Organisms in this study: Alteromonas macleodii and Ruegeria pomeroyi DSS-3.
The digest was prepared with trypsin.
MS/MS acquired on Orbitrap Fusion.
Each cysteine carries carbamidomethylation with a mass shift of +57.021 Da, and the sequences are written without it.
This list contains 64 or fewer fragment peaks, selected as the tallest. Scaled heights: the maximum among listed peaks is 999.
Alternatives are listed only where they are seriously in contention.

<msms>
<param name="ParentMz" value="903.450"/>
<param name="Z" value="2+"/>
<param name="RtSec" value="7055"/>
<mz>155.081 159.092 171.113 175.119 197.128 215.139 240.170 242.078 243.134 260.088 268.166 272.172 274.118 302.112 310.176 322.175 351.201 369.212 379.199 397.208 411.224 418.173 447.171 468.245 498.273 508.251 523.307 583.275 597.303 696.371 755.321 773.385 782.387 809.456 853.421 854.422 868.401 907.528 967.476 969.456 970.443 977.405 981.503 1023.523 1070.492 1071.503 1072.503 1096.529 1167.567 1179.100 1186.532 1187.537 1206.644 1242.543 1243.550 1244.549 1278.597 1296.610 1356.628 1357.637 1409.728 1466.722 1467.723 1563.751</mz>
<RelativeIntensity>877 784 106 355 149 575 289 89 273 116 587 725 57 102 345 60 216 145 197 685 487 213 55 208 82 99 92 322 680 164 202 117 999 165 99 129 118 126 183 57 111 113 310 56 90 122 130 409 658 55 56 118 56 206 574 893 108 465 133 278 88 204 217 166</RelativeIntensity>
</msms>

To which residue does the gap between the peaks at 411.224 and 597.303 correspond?
The gap is 186.079, which matches tryptophan (W), residue mass 186.079.

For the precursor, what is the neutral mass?
Subtract 1.00728 from the m/z and multiply the result by 2: 1804.885 Da.

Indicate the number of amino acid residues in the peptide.
16 amino acid residues.

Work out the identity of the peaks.
310.176 = y2 +YK, 411.224 = y3 +T, 597.303 = y4 +W, 696.371 = y5 +V, 809.456 = y6 +L, 981.503 = y8 +GD, 1096.529 = y9 +D, 1167.567 = y10 +A, 1296.610 = y11 +E, 1466.722 = y13 +GL, 782.387 = y14 2+ +P, 243.134 = b2 +EL, 397.208 = b4 +PG, 1278.597 = y11-H2O, 773.385 = y14-H2O 2+, 322.175 = b3-H2O, 379.199 = b4-H2O, 215.139 = a2, 369.212 = a4, 155.081 = PG internal, 171.113 = GL internal, 268.166 = LPG internal, 468.245 = PGLEA internal, 583.275 = PGLEAD internal, 159.092 = immonium W, 1467.723 = y13 isotope

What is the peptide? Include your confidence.
ELPGLEADGDLVWTYK
Confidence in the match: almost certain, 99%

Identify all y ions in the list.
y2, y3, y4, y5, y6, y8, y9, y10, y11, y13 and y14.

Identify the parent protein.
Dihydrolipoyl dehydrogenase (SPO2222, Q5LRA7, Ruegeria pomeroyi), residues 149 to 164.

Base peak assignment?
Peak at m/z 782.387, assigned y14 2+: the last 14 residues (PGLEADGDLVWTYK), charge 2+.

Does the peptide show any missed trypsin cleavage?
Zero missed sites.